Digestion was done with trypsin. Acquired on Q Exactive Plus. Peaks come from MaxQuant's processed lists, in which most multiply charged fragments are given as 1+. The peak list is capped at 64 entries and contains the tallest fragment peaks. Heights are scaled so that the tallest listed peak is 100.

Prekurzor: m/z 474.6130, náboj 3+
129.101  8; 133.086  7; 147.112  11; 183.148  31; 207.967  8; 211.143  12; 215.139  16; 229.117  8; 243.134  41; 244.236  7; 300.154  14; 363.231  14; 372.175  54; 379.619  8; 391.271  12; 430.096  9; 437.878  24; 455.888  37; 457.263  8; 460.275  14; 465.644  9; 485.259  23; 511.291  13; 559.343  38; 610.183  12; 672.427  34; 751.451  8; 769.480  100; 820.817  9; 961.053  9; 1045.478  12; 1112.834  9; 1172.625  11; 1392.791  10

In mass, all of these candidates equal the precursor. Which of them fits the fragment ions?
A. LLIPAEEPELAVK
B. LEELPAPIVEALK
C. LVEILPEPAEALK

Answer: B (LEELPAPIVEALK). The number of matched b and y ions is 2 for A, 8 for B and 2 for C.

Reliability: firm
Ions assigned: [(147.112, "y_1"), (460.275, "y_4"), (559.343, "y_5"), (672.427, "y_6"), (769.480, "y_7"), (243.134, "b_2"), (372.175, "b_3"), (485.259, "b_4"), (129.101, "y_1-18"), (215.139, "a_2"), (457.263, "a_4"), (183.148, "internal LP-28"), (211.143, "internal LP"), (229.117, "internal VE"), (300.154, "internal VEA")]